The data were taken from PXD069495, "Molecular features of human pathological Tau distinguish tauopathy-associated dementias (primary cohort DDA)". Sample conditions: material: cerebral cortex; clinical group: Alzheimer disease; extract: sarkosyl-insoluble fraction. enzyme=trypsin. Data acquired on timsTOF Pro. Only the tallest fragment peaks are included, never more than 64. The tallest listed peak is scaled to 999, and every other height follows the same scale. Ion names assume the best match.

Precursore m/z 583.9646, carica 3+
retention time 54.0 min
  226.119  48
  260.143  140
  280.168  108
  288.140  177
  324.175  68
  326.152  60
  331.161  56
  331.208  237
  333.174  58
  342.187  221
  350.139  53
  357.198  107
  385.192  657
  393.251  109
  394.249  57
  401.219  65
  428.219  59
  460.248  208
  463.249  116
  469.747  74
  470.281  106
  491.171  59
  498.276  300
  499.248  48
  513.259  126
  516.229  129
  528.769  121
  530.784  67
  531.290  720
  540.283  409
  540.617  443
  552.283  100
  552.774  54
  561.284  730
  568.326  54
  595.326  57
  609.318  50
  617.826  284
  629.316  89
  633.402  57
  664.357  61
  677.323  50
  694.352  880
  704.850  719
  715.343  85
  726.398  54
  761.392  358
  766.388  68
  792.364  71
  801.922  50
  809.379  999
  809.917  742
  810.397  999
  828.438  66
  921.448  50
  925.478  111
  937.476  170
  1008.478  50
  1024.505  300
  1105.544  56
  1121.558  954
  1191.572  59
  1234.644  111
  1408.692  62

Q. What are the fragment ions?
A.
- 260.14: internal IC(+71.04)-CO
- 288.14: internal IC(+71.04)
- 324.18: b3-H2O+
- 331.16: internal SKD
- 331.21: y3+
- 342.19: b3+
- 385.19: internal PIC(+71.04)
- 401.22: internal IC(+71.04)L
- 460.25: y4+
- 498.28: internal PIC(+71.04)L
- 516.23: b4+
- 528.77: b9++
- 531.29: y5+
- 540.28: y14+++
- 540.62: y14+++ M+1
- 552.28: y10-H2O++
- 552.77: y10-NH3++
- 561.28: y10++
- 595.33: internal PIC(+71.04)LP
- 609.32: y11-NH3++
- 617.83: y11++
- 629.32: b5+
- 677.32: y6-NH3+
- 694.35: y6+
- 704.85: y12++
- 761.39: y13++
- 809.38: y7+
- 809.92: y14++
- 937.48: y8+
- 1024.51: y9+
- 1121.56: y10+
- 1234.64: y11+
- 1408.69: y12+

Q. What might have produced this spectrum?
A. MPIC(+71.04)LPSKDYAEVGR [firm, 99%]